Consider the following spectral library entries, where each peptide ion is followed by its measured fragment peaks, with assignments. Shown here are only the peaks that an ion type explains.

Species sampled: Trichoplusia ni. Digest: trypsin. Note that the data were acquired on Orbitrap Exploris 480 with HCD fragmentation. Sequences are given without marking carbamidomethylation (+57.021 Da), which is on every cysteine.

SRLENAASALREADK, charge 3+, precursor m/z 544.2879
129.102(299) = y1-H2O;
130.086(301) = y1-NH3;
147.113(337) = y1;
159.076(40) = int. AS;
227.113(103) = b2-NH3;
262.139(95) = y2;
300.658(83) = b5 2+;
327.664(98) = b6-NH3 2+;
336.176(106) = b6 2+;
366.205(50) = y6 2+;
445.241(182) = y8 2+;
486.264(122) = b4;
538.281(88) = precursor-H2O 3+;
538.618(173) = precursor-NH3 3+;
585.317(100) = b11 2+;
600.309(427) = b5;
618.321(57) = y5;
637.818(39) = y12 2+;
643.349(103) = a6;
649.840(123) = b12 2+;
671.348(619) = b6;
685.363(91) = b13 2+;
685.862(129) = b13 2+ isotope;
694.366(82) = y13 2+;
713.393(39) = y6-H2O;
714.385(97) = y6-NH3;
731.402(134) = y6;
733.868(60) = b14-H2O 2+;
734.367(71) = b14-NH3 2+;
742.385(165) = b7;
742.877(999) = b14 2+;
785.408(38) = y7-NH3;
802.440(196) = y7;
871.460(98) = y8-H2O;
872.455(104) = y8-NH3;
889.472(433) = y8;
900.456(69) = b9;
943.491(40) = y9-NH3;
960.512(166) = y9
Probability: 99%

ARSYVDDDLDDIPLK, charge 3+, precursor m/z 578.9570
129.102(88) = y1-H2O;
130.087(77) = y1-NH3;
136.076(44) = imm(Y);
147.113(213) = y1;
183.149(131) = int. IP-CO;
201.123(105) = int. DL-CO;
203.066(49) = int. DD-CO;
211.119(73) = b2-NH3;
211.144(104) = int. IP;
215.102(46) = int. VD;
228.146(60) = b2;
229.118(51) = int. DL;
231.061(194) = int. DD;
260.197(102) = y2;
315.178(37) = b3;
339.239(27) = y3-H2O;
344.145(80) = int. DDL;
346.089(110) = int. DDD;
357.249(999) = y3;
404.186(51) = b7 2+;
441.198(61) = int. DDIP;
450.247(47) = a4;
459.173(59) = int. DDDL;
470.332(175) = y4;
478.240(349) = b4;
549.314(135) = a5;
577.309(327) = b5;
585.360(130) = y5;
692.336(273) = b6;
700.387(583) = y6;
789.358(29) = b7-H2O;
807.364(233) = b7;
813.470(117) = y7;
904.382(107) = b8-H2O;
922.388(806) = b8;
1043.525(31) = y9;
1247.516(41) = b11-H2O;
1265.533(75) = b11
Probability: 99%

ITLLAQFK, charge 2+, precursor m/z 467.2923
120.081(124) = imm(F);
129.102(161) = y1-H2O;
130.086(72) = y1-NH3;
147.113(100) = y1;
185.128(60) = int. LA;
187.144(999) = a2;
197.128(284) = b2-H2O;
199.181(121) = int. LL-CO;
200.103(118) = int. AQ;
215.139(524) = b2;
227.175(142) = int. LL;
248.140(42) = int. QF-CO;
276.133(36) = int. QF;
276.171(46) = y2-H2O;
294.180(349) = y2;
310.212(231) = b3-H2O;
313.188(135) = int. LAQ;
328.224(81) = b3;
399.261(35) = int. TLLA;
404.228(177) = y3-H2O;
405.211(149) = y3-NH3;
422.240(187) = y3;
426.272(76) = int. LLAQ;
460.255(59) = int. LAQF;
493.276(561) = y4;
606.361(699) = y5;
719.445(895) = y6;
802.483(54) = y7-H2O;
820.493(737) = y7
Probability: 99%

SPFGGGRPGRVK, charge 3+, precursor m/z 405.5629
120.081(217) = imm(F);
129.102(57) = y1-H2O;
130.086(19) = y1-NH3;
147.113(20) = y1;
157.097(272) = a2;
185.092(123) = b2;
205.097(16) = int. FG;
217.133(105) = int. PF-CO;
245.128(21) = int. PF;
314.150(15) = b3-H2O;
328.172(16) = int. GGGR;
376.552(213) = y11 3+;
413.753(48) = y8 2+;
433.751(90) = y9-NH3 2+;
442.264(593) = y9 2+;
507.285(144) = y10-NH3 2+;
515.799(999) = y10 2+;
555.814(14) = y11-NH3 2+;
556.357(70) = y5;
564.325(101) = y11 2+;
866.496(28) = y9-NH3
Probability: 99%

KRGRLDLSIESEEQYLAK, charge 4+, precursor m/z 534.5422
129.102(197) = y1-H2O;
130.086(139) = y1-NH3;
136.076(233) = imm(Y);
147.113(308) = y1;
189.086(128) = int. ES-CO;
199.072(81) = int. ES-H2O;
201.123(117) = y2-NH3;
217.082(75) = int. ES;
218.150(401) = y2;
331.234(160) = y3;
363.722(144) = b6 2+;
419.241(97) = b11 3+;
454.774(277) = b8-H2O 2+;
463.781(541) = b8 2+;
494.297(195) = y4;
520.322(526) = b9 2+;
584.844(999) = b10 2+;
619.353(415) = b11-H2O 2+;
622.356(209) = y5;
628.360(283) = b11 2+;
692.882(467) = b12 2+;
751.399(248) = y6;
757.402(112) = b13 2+;
757.904(142) = b13 2+ isotope;
821.432(129) = b14 2+;
880.434(160) = y7;
967.469(85) = y8
Probability: 99%

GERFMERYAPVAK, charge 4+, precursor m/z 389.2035
120.081(154) = imm(F);
129.102(560) = y1-H2O;
130.086(331) = y1-NH3;
136.076(203) = imm(Y);
147.113(536) = y1;
159.076(109) = a2;
169.133(118) = int. PV-CO;
187.071(38) = b2;
197.128(97) = int. PV;
200.139(99) = y2-H2O;
201.123(57) = y2-NH3;
207.639(198) = y4 2+;
218.150(589) = y2;
268.165(53) = int. APV;
286.152(42) = int. ER;
302.814(36) = b7 3+;
317.218(201) = y3;
343.172(125) = b3;
414.271(151) = y4;
444.710(40) = b7-H2O 2+;
453.715(700) = b7 2+;
456.578(59) = y11 3+;
467.261(97) = y8 2+;
490.240(58) = b4;
499.593(62) = y12 3+;
520.251(63) = int. ERYA;
532.782(33) = y9 2+;
533.283(41) = y9 2+ isotope;
535.248(386) = b8 2+;
561.759(45) = b9-H2O 2+;
570.766(999) = b9 2+;
597.315(45) = y10-H2O 2+;
750.321(59) = b6
Probability: 99%